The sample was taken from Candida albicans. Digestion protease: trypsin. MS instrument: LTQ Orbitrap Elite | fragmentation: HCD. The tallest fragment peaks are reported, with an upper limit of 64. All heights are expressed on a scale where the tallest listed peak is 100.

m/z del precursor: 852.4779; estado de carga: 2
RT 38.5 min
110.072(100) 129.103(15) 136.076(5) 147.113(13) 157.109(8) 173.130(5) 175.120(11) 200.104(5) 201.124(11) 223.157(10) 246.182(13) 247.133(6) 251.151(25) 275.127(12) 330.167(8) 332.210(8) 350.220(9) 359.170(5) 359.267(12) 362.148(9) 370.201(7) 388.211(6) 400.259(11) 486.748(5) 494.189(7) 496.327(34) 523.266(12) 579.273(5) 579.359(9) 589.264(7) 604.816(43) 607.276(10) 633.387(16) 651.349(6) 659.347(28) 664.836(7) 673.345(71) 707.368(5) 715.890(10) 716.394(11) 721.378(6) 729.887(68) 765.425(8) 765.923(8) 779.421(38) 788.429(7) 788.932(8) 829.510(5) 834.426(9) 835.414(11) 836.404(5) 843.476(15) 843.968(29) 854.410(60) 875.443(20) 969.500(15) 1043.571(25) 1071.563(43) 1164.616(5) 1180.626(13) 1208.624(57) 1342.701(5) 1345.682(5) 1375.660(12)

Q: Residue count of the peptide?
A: Residues: 15.

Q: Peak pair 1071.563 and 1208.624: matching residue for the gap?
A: Delta = 137.061; match: histidine (H) (residue mass 137.059).

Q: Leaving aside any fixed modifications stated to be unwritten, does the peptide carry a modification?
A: None to report.

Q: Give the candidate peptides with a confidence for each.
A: RPGYSTVNPVHHLVK, 0.99

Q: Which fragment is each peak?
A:
110.072	imm(H)
129.103	y1-H2O
136.076	imm(Y)
147.113	y1
173.130	int TV-CO
201.124	int TV
223.157	int HL-CO
246.182	y2
247.133	int HH-CO
251.151	int HL
275.127	int HH
350.220	int HLV
359.267	y3
388.211	int HHL
486.748	b9++
496.327	y4
604.816	b11++
633.387	y5
664.836	b12-NH3++
673.345	b12++
721.378	b13-NH3++
729.887	b13++
765.425	y14-H2O++
765.923	y14-H2O++ 13C
779.421	b14++
829.510	y7
843.476	p-H2O++
843.968	p-NH3++
875.443	b8
1043.571	a10
1071.563	b10
1180.626	a11
1208.624	b11
1345.682	b12

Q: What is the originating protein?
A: Large ribosomal subunit protein uL5m (CAALFM_C207680WA, A0A1D8PHY2), residues 17 to 31.

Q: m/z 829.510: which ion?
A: m/z 829.510 represents y7, namely the last 7 residues (PVHHLVK), charge 1+.